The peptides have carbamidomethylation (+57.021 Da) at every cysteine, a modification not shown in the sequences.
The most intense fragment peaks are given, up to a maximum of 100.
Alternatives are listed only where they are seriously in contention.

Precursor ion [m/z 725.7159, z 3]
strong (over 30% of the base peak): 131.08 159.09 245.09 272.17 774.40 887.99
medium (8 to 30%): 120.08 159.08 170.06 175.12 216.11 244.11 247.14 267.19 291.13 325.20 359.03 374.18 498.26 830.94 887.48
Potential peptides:
* SAGWIIPIGLLFCNLPEPR with a sodium ion in place of a proton (+21.982 Da) (unlocalised) (40%)
* none of these (60%)
Peak assignments:
272.17	y2
159.09	imm(W)
887.99	y15^2 M+1
774.40	y13^2
131.08	a2
216.11	GW-CO internal
887.48	y15^2
830.94	y14^2
244.11	GW internal
175.12	y1
159.08	b2
120.08	imm(F)

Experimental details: The sample was prepared from Rattus norvegicus. Sample conditions: method: nanoLC-MS/MS, data-dependent acquisition, label-free. The digesting enzyme was trypsin.